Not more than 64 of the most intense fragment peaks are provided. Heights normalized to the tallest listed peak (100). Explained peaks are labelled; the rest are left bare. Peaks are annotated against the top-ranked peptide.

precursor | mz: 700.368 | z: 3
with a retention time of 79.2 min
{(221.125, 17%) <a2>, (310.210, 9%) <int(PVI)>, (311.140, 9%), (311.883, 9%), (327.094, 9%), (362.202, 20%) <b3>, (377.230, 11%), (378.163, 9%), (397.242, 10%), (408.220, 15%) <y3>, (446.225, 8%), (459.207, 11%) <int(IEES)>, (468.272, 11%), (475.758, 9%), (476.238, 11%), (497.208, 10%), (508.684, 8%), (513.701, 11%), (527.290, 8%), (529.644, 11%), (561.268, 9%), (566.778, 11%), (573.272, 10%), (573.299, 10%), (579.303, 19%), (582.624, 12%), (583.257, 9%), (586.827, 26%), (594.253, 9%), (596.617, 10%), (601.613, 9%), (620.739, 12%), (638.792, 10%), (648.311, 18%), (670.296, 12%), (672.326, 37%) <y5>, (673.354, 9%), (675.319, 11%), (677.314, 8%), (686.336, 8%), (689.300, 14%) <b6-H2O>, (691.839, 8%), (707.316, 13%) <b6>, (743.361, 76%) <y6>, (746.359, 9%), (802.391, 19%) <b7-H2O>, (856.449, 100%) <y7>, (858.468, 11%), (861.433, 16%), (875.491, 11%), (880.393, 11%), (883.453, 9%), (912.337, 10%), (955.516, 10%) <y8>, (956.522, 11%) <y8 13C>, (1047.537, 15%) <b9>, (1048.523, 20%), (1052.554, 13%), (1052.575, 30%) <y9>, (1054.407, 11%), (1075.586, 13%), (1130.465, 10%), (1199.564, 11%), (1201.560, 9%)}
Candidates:
1. TFIEESLLNPVIATYNFK (90%)
PTMs: none; Monoisotopic mass: 2098.0987 Da; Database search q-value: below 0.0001; Measured neutral mass: 2098.082 Da; Residues the ladder does not order: T1-I3, E4-S6, L7-N9, T14-Y15, N16-K18

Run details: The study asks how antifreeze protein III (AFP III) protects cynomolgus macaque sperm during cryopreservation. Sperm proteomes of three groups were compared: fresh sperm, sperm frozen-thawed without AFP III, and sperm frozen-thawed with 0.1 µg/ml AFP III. Recorded for this sample: organism: Macaca fascicularis; material: sperm. Digestion enzyme: trypsin. Spectra from timsTOF Pro.